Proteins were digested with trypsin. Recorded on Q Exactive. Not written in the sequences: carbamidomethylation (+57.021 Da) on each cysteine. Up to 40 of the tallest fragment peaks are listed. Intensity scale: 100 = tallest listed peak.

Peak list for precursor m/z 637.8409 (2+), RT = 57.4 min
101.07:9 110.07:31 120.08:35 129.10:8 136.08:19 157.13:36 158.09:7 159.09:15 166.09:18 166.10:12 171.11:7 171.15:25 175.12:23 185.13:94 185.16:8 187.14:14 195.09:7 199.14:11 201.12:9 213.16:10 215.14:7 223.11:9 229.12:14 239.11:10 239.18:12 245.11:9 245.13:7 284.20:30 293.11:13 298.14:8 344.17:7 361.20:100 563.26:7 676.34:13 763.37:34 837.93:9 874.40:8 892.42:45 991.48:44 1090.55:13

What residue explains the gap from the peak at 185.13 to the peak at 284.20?
A gap of 99.07 fits valine (V), residue mass 99.07.

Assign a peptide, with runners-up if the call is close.
LAVVESLSDWR - 0.99

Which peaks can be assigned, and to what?
157.13 a2 | 158.09 y1-NH3 | 159.09 W immonium | 171.11 int. AV | 171.15 int. VV-CO | 175.12 y1 | 185.13 b2 | 199.14 int. VV | 201.12 int. SL | 229.12 int. VE | 284.20 b3 | 344.17 y2-NH3 | 361.20 y2 | 563.26 y4 | 676.34 y5 | 763.37 y6 | 874.40 y7-H2O | 892.42 y7 | 991.48 y8 | 1090.55 y9

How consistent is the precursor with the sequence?
Compared with the calculated m/z (637.8406), the error amounts to +0.5 ppm.

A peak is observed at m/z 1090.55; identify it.
You are looking at y9 at m/z 1090.55, which corresponds to the last 9 residues (VVESLSDWR), charge 1+.

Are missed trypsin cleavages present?
Missed cleavages: none.

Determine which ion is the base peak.
That's y2 at m/z 361.20, in other words the last 2 residues (WR), charge 1+.